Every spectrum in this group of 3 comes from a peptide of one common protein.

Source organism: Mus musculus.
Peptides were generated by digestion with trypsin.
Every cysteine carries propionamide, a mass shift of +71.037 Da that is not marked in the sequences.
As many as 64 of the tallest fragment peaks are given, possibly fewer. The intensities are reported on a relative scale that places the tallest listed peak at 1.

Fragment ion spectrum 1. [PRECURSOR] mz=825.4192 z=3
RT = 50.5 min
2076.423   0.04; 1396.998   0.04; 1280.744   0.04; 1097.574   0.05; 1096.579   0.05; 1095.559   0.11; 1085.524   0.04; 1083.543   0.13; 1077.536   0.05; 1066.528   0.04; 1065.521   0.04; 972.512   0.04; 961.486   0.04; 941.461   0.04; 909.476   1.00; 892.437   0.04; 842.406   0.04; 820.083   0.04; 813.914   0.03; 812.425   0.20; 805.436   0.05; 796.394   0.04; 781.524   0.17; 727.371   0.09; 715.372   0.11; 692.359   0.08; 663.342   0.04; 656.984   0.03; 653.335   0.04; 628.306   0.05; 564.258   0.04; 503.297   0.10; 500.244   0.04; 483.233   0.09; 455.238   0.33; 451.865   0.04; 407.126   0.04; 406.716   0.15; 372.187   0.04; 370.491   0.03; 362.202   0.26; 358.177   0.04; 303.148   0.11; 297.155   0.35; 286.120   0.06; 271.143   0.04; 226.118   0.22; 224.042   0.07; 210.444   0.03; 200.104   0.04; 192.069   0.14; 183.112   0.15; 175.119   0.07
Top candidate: AAQTQQVDLQPQAWPPPDTQVR, 0.99
Peaks accounted for:
2076.423   0.04 (?); 1396.998   0.04 (?); 1280.744   0.04 (?); 1097.574   0.05 (?); 1096.579   0.05 (?); 1095.559   0.11 (y9); 1085.524   0.04 (?); 1083.543   0.13 (b10); 1077.536   0.05 (y9-H2O); 1066.528   0.04 (b10-NH3); 1065.521   0.04 (b10-H2O); 972.512   0.04 (?); 961.486   0.04 (?); 941.461   0.04 (?); 909.476   1.00 (y8); 892.437   0.04 (y8-NH3); 842.406   0.04 (b8); 820.083   0.04 (?); 813.914   0.03 (?); 812.425   0.20 (y7); 805.436   0.05 (?); 796.394   0.04 (?); 781.524   0.17 (?); 727.371   0.09 (b7); 715.372   0.11 (y6); 692.359   0.08 (?); 663.342   0.04 (?); 656.984   0.03 (?); 653.335   0.04 (?); 628.306   0.05 (b6); 564.258   0.04 (?); 503.297   0.10 (y4); 500.244   0.04 (b5); 483.233   0.09 (int(PQAW)); 455.238   0.33 (y8++); 451.865   0.04 (?); 407.126   0.04 (?); 406.716   0.15 (y7++); 372.187   0.04 (b4); 370.491   0.03 (?); 362.202   0.26 (?); 358.177   0.04 (?); 303.148   0.11 (?); 297.155   0.35 (int(PQA)); 286.120   0.06 (?); 271.143   0.04 (b3); 226.118   0.22 (int(QP)); 224.042   0.07 (?); 210.444   0.03 (?); 200.104   0.04 (int(AQ)); 192.069   0.14 (?); 183.112   0.15 (?); 175.119   0.07 (y1)

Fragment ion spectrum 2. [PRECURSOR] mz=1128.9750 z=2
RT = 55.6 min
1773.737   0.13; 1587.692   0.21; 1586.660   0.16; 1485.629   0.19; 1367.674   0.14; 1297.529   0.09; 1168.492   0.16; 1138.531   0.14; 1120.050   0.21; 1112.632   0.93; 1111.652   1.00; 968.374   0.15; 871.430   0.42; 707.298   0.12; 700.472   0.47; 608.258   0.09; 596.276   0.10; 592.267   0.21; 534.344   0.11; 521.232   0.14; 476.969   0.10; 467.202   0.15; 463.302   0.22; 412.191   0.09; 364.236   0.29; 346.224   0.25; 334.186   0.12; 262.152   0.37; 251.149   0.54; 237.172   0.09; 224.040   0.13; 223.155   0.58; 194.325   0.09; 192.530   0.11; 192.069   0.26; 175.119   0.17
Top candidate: GPGSWWTSTESLCSDASGDSR, 0.99
Peaks accounted for:
1773.737   0.13 (?); 1587.692   0.21 (?); 1586.660   0.16 (y15); 1485.629   0.19 (?); 1367.674   0.14 (?); 1297.529   0.09 (y12); 1168.492   0.16 (y11); 1138.531   0.14 (?); 1120.050   0.21 (?); 1112.632   0.93 (?); 1111.652   1.00 (?); 968.374   0.15 (y9); 871.430   0.42 (?); 707.298   0.12 (y7); 700.472   0.47 (?); 608.258   0.09 (?); 596.276   0.10 (?); 592.267   0.21 (y6); 534.344   0.11 (?); 521.232   0.14 (y5); 476.969   0.10 (?); 467.202   0.15 (b5-H2O); 463.302   0.22 (?); 412.191   0.09 (?); 364.236   0.29 (?); 346.224   0.25 (?); 334.186   0.12 (?); 262.152   0.37 (y2); 251.149   0.54 (?); 237.172   0.09 (?); 224.040   0.13 (?); 223.155   0.58 (?); 194.325   0.09 (?); 192.530   0.11 (?); 192.069   0.26 (?); 175.119   0.17 (y1)

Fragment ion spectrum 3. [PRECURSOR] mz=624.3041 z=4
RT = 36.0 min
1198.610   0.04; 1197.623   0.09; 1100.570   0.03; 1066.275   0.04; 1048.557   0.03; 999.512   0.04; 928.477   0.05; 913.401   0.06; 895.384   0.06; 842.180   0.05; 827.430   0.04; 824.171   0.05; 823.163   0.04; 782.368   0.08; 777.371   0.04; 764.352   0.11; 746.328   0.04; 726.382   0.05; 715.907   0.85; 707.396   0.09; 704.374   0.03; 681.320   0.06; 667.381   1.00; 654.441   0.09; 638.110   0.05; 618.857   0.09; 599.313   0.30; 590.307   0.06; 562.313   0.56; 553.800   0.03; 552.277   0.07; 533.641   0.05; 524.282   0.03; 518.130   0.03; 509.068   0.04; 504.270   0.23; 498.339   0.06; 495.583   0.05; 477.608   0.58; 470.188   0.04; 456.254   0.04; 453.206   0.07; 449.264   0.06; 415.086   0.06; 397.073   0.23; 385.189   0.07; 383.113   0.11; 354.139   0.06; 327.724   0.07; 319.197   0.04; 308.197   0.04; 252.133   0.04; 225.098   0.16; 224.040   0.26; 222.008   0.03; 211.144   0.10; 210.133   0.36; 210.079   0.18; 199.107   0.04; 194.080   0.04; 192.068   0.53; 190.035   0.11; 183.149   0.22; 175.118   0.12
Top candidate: SHEVVETMCPLPTATTGNVHTAK, 0.99
Peaks accounted for:
1198.610   0.04 (?); 1197.623   0.09 (y12); 1100.570   0.03 (y11); 1066.275   0.04 (?); 1048.557   0.03 (?); 999.512   0.04 (y10); 928.477   0.05 (y9); 913.401   0.06 (b8); 895.384   0.06 (b8-H2O); 842.180   0.05 (?); 827.430   0.04 (y8); 824.171   0.05 (?); 823.163   0.04 (?); 782.368   0.08 (b7); 777.371   0.04 (?); 764.352   0.11 (b7-H2O); 746.328   0.04 (?); 726.382   0.05 (y7); 715.907   0.85 (?); 707.396   0.09 (?); 704.374   0.03 (y14++); 681.320   0.06 (b6); 667.381   1.00 (?); 654.441   0.09 (?); 638.110   0.05 (?); 618.857   0.09 (?); 599.313   0.30 (y12++); 590.307   0.06 (y12-H2O++); 562.313   0.56 (?); 553.800   0.03 (?); 552.277   0.07 (b5); 533.641   0.05 (?); 524.282   0.03 (a5); 518.130   0.03 (?); 509.068   0.04 (?); 504.270   0.23 (?); 498.339   0.06 (?); 495.583   0.05 (?); 477.608   0.58 (?); 470.188   0.04 (?); 456.254   0.04 (y4); 453.206   0.07 (b4); 449.264   0.06 (?); 415.086   0.06 (?); 397.073   0.23 (?); 385.189   0.07 (?); 383.113   0.11 (?); 354.139   0.06 (b3); 327.724   0.07 (?); 319.197   0.04 (y3); 308.197   0.04 (?); 252.133   0.04 (?); 225.098   0.16 (b2); 224.040   0.26 (?); 222.008   0.03 (?); 211.144   0.10 (?); 210.133   0.36 (?); 210.079   0.18 (?); 199.107   0.04 (?); 194.080   0.04 (?); 192.068   0.53 (?); 190.035   0.11 (?); 183.149   0.22 (?); 175.118   0.12 (?)

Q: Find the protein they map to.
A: KN motif and ankyrin repeat domain-containing protein 2 (Kank2, Q8BX02).

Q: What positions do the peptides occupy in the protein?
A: GPGSWWTSTESLCSDASGDSR (76-96), AAQTQQVDLQPQAWPPPDTQVR (307-328), SHEVVETMCPLPTATTGNVHTAK (383-405).

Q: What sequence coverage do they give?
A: 66 of 843 residues; coverage 8%.